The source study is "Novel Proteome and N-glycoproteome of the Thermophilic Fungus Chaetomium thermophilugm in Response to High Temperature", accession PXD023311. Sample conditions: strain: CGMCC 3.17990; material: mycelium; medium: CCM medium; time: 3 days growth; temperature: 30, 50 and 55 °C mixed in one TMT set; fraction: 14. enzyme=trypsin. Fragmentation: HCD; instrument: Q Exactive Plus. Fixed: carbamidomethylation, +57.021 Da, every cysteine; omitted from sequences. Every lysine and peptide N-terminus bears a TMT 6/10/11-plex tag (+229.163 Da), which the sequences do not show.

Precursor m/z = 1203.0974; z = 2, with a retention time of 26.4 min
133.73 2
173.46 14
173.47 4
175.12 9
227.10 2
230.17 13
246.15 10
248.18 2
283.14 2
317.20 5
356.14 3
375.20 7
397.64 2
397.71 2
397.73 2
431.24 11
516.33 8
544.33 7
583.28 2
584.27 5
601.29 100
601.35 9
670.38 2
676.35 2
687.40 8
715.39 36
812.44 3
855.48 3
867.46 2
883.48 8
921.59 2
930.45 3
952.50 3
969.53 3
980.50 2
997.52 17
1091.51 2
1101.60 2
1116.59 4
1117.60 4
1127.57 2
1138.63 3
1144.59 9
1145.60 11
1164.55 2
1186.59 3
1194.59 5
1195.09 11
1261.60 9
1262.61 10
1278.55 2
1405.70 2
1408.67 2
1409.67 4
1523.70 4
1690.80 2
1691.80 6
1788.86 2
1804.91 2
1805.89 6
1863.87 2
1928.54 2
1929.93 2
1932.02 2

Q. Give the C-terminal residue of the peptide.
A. Arginine (R).

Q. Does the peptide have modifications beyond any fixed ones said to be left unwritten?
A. No reportable modification.

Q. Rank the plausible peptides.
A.
* SNLGNPANFPYATIDPEEAR: 0.99

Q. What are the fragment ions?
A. 175.12 (y1), 227.10 (PE internal), 230.17 (tag ion), 246.15 (y2), 283.14 (NPA internal), 317.20 (b1), 356.14 (PEE internal), 375.20 (y3), 431.24 (b2), 516.33 (a3), 544.33 (b3), 583.28 (y5-18), 584.27 (y5-17), 601.29 (y5), 601.35 (b4), 687.40 (a5), 715.39 (b5), 812.44 (b6), 855.48 (a7), 883.48 (b7), 930.45 (y8), 969.53 (a8), 980.50 (b8-17), 997.52 (b8), 1116.59 (a9), 1117.60 (a9+i), 1127.57 (b9-17), 1144.59 (b9), 1145.60 (b9+i), 1164.55 (y10), 1194.59 (prec-17(2+)), 1195.09 (prec-17(2+)+i), 1261.60 (y11), 1262.61 (y11+i), 1408.67 (y12), 1690.80 (y15), 1804.91 (b15)

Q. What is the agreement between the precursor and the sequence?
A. Since the calculated m/z is 1203.1004, the error works out to -2.5 ppm.

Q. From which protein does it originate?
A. Obg-like ATPase 1 (CTHT_0053310, G0SDX2, Chaetomium thermophilum), residues 181 to 200.

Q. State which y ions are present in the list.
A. y1, y2, y3, y5, y8, y10, y11, y12 and y15.

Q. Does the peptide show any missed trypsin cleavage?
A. There are none.